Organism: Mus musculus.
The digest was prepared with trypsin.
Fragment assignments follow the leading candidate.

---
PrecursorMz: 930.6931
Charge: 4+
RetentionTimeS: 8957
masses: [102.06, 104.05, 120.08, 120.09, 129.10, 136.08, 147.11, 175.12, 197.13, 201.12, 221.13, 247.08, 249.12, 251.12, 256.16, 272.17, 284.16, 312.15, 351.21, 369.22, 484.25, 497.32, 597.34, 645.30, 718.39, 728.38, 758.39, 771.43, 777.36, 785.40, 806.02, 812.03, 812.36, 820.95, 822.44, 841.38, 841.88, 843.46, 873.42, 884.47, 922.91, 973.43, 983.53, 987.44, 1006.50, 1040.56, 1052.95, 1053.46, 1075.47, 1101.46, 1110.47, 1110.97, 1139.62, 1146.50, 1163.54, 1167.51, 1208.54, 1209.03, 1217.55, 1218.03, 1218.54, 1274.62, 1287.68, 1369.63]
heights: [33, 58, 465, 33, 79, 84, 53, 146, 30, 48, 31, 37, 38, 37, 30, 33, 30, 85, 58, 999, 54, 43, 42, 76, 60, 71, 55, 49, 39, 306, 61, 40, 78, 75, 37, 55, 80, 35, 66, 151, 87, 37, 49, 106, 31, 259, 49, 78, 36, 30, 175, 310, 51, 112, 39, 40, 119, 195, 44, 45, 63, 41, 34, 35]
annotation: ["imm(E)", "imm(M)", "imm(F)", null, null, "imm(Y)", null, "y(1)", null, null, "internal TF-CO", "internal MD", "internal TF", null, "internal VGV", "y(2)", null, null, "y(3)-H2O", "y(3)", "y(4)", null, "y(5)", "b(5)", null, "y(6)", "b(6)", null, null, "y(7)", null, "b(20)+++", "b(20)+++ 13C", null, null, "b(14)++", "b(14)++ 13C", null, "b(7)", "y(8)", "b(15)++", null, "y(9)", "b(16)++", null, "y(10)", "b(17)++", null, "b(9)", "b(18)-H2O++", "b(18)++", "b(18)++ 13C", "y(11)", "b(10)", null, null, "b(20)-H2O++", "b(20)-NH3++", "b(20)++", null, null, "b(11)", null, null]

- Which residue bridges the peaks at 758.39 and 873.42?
  Gap: 115.03 | Match: aspartate (D) | Residue mass: 115.03

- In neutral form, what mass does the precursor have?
  Multiplying (m/z − 1.00728) by 4 gives a neutral mass of 3718.743 Da.

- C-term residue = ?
  R, arginine.

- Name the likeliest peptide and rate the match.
  #1 REEMVLDDSAKFMEYEMDLTFVGVVGMLDPPR	0.99

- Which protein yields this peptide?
  Sarcoplasmic/endoplasmic reticulum calcium ATPase 1 (Atp2a1, Q8R429), residues 573 to 604.

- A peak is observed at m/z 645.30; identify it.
  At m/z 645.30 the ion is b(5), which denotes the first 5 residues (REEMV), charge 1+.

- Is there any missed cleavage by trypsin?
  missed=2; after R1 and K11.

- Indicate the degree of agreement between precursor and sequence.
  Since the calculated m/z is 930.6921, the error works out to +1.1 ppm.